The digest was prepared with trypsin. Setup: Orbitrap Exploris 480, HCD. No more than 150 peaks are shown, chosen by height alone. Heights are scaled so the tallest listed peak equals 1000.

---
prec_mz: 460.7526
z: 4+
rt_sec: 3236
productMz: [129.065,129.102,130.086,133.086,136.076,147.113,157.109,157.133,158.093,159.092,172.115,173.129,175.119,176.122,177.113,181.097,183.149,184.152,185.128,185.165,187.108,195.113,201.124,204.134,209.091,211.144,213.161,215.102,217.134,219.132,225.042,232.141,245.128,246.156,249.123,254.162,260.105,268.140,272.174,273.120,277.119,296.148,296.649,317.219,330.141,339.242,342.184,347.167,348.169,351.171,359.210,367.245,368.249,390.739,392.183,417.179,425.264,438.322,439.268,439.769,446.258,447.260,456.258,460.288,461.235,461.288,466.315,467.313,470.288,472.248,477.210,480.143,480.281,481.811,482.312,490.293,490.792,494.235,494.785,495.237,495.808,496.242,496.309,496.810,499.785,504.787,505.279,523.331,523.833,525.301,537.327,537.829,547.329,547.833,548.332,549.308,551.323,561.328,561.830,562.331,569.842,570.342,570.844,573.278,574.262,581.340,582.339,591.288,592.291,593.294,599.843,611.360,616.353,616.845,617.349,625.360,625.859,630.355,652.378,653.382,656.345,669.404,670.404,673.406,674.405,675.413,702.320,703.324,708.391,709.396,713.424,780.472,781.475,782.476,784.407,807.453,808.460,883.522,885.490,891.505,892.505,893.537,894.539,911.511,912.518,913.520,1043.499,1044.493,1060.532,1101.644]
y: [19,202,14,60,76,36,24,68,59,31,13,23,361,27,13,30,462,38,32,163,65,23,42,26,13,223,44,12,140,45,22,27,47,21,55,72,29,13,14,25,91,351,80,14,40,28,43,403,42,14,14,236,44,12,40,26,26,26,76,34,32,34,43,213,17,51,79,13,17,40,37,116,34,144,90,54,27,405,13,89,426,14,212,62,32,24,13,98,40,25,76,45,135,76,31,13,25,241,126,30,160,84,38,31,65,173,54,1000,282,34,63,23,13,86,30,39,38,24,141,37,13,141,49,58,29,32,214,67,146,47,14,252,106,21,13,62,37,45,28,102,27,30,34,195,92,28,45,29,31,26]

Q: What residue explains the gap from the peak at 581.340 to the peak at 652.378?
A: Observed 71.038, residue mass 71.037, matched to alanine (A).

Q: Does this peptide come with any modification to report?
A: None to report.

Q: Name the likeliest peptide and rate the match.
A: RPLVDAKPIMQPFGDR, probability 99%

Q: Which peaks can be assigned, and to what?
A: {"157.109": "y1-H2O", "158.093": "y1-NH3", "175.119": "y1", "176.122": "y1 iso1", "183.149": "internal-PL-CO", "184.152": "internal-PL-CO iso1", "185.165": "internal-LV-CO", "187.108": "internal-VD-CO", "211.144": "internal-PL", "213.161": "internal-LV", "215.102": "internal-VD", "217.134": "internal-PF-CO", "245.128": "internal-PF", "254.162": "b2", "260.105": "internal-MQ", "273.120": "y2-NH3", "296.148": "y5++", "296.649": "y5++ iso1", "330.141": "y3-NH3", "342.184": "internal-PIM", "347.167": "y3", "348.169": "y3 iso1", "351.171": "y6-H2O++", "367.245": "b3", "368.249": "b3 iso1", "390.739": "b7++", "417.179": "internal-PFGD", "438.322": "a4", "439.268": "b8++", "439.769": "b8++ iso1", "466.315": "b4", "477.210": "y4-NH3", "494.235": "y4", "495.237": "y4 iso1", "495.808": "b9++", "496.242": "y4 iso2", "496.309": "b9++ iso1", "496.810": "b9++ iso2", "561.328": "b10++", "561.830": "b10++ iso1", "562.331": "b10++ iso2", "573.278": "y5-H2O", "574.262": "y5-NH3", "581.340": "b5", "582.339": "b5 iso1", "591.288": "y5", "592.291": "y5 iso1", "593.294": "y5 iso2", "616.353": "b11-H2O++", "616.845": "b11-NH3++", "617.349": "b11-NH3++ iso1", "625.360": "b11++", "625.859": "b11++ iso1", "652.378": "b6", "653.382": "b6 iso1", "702.320": "y6-NH3", "703.324": "y6-NH3 iso1", "780.472": "b7", "781.475": "b7 iso1", "782.476": "b7 iso2", "1043.499": "y9-NH3", "1044.493": "y9-NH3 iso1", "1060.532": "y9"}